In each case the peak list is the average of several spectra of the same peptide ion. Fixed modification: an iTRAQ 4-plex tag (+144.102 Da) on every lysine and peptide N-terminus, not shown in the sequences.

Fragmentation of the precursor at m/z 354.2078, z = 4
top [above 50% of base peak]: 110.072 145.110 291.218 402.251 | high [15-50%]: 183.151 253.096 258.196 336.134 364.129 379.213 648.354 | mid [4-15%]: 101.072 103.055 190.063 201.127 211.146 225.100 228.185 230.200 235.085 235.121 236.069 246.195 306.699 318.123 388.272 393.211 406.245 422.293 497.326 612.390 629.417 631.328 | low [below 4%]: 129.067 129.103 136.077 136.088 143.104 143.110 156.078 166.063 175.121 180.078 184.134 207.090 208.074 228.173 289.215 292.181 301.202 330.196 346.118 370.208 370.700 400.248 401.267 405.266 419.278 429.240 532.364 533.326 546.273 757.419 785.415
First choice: IFQDHPLQK 99%
Modifications: only the fixed ones; Bonds covered: 8 of 8
Assigned peaks:
y1 291.218
y2 419.278
y3 532.364
y4 629.417
b1 258.196
b2 405.266
b3 533.326
b4 648.354
b5 785.415
b5^2 393.211
y2-H2O 401.267
y2-NH3 402.251
y4-NH3 612.390
y4-NH3^2 306.699
b4-NH3 631.328
a1 230.200
a5 757.419
int. PL-CO 183.151
int. PL 211.146
int. DH-CO 225.100
int. HP 235.121
int. DH 253.096
immonium Q 101.072
immonium H 110.072
tag ion 145.110

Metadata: The sample analysed here came from Plasmodium falciparum. The fragmentation method was HCD.